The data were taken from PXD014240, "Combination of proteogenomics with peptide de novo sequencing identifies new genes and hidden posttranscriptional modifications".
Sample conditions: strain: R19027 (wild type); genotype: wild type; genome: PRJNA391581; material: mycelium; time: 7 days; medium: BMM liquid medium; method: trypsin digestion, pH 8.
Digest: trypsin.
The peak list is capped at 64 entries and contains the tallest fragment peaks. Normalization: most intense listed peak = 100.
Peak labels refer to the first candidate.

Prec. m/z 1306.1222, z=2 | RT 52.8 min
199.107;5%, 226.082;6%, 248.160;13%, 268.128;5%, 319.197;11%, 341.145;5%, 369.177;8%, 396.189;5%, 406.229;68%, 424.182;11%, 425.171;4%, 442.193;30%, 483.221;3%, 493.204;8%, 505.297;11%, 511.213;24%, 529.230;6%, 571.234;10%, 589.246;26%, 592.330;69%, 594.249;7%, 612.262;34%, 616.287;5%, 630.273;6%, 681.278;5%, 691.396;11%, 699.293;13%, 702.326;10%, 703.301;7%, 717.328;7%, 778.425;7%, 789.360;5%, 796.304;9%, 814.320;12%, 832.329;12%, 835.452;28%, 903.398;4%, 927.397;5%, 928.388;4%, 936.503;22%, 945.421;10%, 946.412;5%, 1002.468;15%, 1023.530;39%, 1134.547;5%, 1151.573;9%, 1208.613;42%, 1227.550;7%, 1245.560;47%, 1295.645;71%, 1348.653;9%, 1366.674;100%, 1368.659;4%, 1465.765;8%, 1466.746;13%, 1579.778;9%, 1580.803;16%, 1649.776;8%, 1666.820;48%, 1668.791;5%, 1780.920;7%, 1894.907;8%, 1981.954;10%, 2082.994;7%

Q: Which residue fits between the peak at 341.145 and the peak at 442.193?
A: Measured gap 101.048 versus residue mass 101.048: a match to threonine (T).

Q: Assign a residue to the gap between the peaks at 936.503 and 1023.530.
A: Gap of 87.027 observed, consistent with residue mass 87.032 for serine (S).

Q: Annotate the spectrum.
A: 248.160 -> y2 +TK; 319.197 -> y3 +A; 406.229 -> y4 +S; 505.297 -> y5 +V; 592.330 -> y6 +S; 691.396 -> y7 +V; 778.425 -> y8 +S; 835.452 -> y9 +G; 936.503 -> y10 +T; 1023.530 -> y11 +S; 1151.573 -> y12 +Q; 1208.613 -> y13 +G; 1295.645 -> y14 +S; 1366.674 -> y15 +A; 1465.765 -> y16 +V; 1579.778 -> y17 +N; 1666.820 -> y18 +S; 1894.907 -> y20 +DI; 1981.954 -> y21 +S; 2082.994 -> y22 +T; 341.145 -> b3 +(+42.01)-SNP; 442.193 -> b4 +T; 529.230 -> b5 +S; 630.273 -> b6 +T; 832.329 -> b8 +SD; 945.421 -> b9 +I; 1245.560 -> b12 +SNV; 1134.547 -> y12-NH3; 1348.653 -> y15-H2O; 1649.776 -> y18-NH3; 226.082 -> b2-H2O; 424.182 -> b4-H2O; 425.171 -> b4-NH3; 511.213 -> b5-H2O; 612.262 -> b6-H2O; 699.293 -> b7-H2O; 814.320 -> b8-H2O; 927.397 -> b9-H2O; 928.388 -> b9-NH3; 1227.550 -> b12-H2O; 199.107 -> internal PT; 589.246 -> internal PTSTSD

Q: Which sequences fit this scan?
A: (+42.01)-SNPTSTSDISNVASGQSTGSVSVSATK (99%)

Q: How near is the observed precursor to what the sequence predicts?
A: The calculated m/z is 1306.1201, so the error is +1.6 ppm.